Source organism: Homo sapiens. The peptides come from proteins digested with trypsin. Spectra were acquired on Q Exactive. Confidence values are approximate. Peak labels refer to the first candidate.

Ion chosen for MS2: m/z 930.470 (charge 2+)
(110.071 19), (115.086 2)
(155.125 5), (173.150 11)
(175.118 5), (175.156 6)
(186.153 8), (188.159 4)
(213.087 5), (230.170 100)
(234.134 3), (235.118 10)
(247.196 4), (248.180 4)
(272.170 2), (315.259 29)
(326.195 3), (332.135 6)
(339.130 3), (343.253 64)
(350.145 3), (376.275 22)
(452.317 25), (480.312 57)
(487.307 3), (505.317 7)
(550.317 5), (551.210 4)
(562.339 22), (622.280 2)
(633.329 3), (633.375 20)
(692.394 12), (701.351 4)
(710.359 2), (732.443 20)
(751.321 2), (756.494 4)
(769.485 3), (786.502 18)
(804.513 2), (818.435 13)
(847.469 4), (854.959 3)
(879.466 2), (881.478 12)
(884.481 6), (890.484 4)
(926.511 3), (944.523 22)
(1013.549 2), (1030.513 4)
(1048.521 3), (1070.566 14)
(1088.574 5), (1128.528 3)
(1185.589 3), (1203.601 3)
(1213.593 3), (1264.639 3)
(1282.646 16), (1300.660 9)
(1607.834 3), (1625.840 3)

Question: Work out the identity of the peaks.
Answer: 376.275: y1; 505.317: y2; 562.339: y3; 633.375: y4; 732.443: y5; 847.469: y6; 944.523: y7; 343.253: b1; 480.312: b2; 692.394: b4; 487.307: y2-H2O; 926.511: y7-H2O; 1013.549: y8-H3PO4; 1070.566: y9-H3PO4; 1185.589: y10-H3PO4; 1282.646: y11-H3PO4; 710.359: y12-H3PO4^2; 818.435: b6-H3PO4; 1030.513: b8-H3PO4; 315.259: a1; 452.317: a2; 881.478: precursor-H3PO4^2; 213.087: internal-PD; 235.118: internal-HP; 350.145: internal-HPD; 110.071: immonium H; 230.170: tag ion

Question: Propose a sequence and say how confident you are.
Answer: [+229.1629]-LHPDGS[+79.9663]PDVAGEK[+229.1629]
Posterior probability: 0.99

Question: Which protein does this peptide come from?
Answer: Treslin (TICRR, Q7Z2Z1), residues 594 to 606.

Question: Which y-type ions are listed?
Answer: y1, y2, y3, y4, y5, y6 and y7.